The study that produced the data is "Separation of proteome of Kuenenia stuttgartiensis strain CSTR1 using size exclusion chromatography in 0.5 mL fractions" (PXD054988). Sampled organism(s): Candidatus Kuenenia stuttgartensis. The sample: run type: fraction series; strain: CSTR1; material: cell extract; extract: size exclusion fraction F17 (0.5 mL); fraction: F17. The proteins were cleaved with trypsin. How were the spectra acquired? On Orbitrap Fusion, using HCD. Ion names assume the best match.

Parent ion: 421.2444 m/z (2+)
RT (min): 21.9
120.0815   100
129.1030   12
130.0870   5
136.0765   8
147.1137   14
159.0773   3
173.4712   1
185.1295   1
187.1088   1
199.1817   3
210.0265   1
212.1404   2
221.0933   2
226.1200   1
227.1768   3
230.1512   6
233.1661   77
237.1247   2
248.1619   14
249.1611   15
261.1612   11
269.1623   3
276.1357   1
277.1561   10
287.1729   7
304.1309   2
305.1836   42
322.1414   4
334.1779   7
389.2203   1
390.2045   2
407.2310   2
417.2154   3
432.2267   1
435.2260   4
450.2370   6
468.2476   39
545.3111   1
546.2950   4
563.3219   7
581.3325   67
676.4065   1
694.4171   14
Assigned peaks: immonium F = 120.08; y1-H2O = 129.10; y1-NH3 = 130.09; immonium Y = 136.08; y1 = 147.11; internal GT = 159.08; internal IL-CO = 199.18; internal YG = 221.09; internal IL = 227.18; y2-H2O = 230.15; a2 = 233.17; y2 = 248.16; internal LY-CO = 249.16; b2 = 261.16; internal LY = 277.16; y3-H2O = 287.17; internal YGT-H2O = 304.13; y3 = 305.18; internal YGT = 322.14; internal LYG = 334.18; internal LYGT = 435.23; y4-H2O = 450.24; y4 = 468.25; y5-H2O = 563.32; y5 = 581.33; y6-H2O = 676.41; y6 = 694.42
Peptide candidates:
- FILYGTK	0.99
Modifications: none
Monoisotopic mass: 840.4745 Da
Error: -0.3 ppm
Cleavages seen: 6 of 6
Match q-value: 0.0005
Protein's organism: Kuenenia stuttgartiensis